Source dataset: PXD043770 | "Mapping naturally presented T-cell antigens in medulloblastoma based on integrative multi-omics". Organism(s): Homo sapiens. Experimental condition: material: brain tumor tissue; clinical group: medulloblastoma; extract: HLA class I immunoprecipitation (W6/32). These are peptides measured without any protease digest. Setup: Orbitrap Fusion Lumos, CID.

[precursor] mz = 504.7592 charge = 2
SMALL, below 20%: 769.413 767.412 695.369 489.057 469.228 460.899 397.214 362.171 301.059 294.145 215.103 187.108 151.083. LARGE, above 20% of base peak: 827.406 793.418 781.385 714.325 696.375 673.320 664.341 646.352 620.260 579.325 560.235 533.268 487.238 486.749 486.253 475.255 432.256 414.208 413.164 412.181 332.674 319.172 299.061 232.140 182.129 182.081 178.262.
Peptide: QVSDFLSGR (confidence 0.99)
Modifications: none
Monoisotopic mass: 1007.5036 Da
Intensity explained: 38%
Cleavages seen: 5 of 8
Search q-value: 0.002
Taxon: Homo sapiens
Neutral mass: 1007.504 Da
Order not shown by the fragments: Q1-V2, S3-D4, G8-R9
Labelled peaks: y(2) (232.140), y(3) (319.172), y(4) (432.256), y(5) (579.325), y(7) (781.385), b(4)-18 (412.181), b(4)-17 (413.164), b(5)-17 (560.235), b(6)-17 (673.320)